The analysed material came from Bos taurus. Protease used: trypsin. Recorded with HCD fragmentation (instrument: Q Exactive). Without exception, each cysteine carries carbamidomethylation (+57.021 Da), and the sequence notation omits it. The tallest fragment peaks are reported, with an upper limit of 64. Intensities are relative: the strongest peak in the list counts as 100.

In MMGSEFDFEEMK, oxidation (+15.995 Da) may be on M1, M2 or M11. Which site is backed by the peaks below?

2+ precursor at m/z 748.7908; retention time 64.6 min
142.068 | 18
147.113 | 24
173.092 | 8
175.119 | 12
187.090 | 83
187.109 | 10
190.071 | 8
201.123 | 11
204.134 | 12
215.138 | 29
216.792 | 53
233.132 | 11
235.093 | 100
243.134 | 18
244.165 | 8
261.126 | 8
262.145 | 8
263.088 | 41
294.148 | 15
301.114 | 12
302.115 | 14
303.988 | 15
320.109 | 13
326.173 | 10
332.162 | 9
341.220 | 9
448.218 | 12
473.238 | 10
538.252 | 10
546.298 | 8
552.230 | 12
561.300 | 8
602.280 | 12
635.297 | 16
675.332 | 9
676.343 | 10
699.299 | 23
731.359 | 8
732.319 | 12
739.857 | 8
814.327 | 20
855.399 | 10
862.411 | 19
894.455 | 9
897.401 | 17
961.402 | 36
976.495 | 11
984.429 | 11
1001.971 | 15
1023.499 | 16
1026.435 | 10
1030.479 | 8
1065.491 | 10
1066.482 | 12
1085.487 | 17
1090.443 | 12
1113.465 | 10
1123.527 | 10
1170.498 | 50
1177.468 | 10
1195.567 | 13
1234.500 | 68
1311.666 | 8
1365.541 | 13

The signal assigned to b2 at 263.088, y7 at 961.402 and y10 at 1234.500 is compatible with M11 and not with M2. ion(s): b2 at 263.088, y7 at 961.402 and y10 at 1234.500 | fits: M11 | does not fit: M1. MMGSEFDFEEM[+15.9949]K, modified at M11.

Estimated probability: 99%
Peaks accounted for:
y1 147.113
a2 235.093
b2 263.088
y2 294.148
b3 320.109
y4 552.230
y5 699.299
y6 814.327
y7-CH4SO 897.401
y7 961.402
y8-CH4SO 1026.435
y8 1090.443
y9-CH4SO 1113.465
y10-CH4SO 1170.498
y9 1177.468
y10 1234.500
y11 1365.541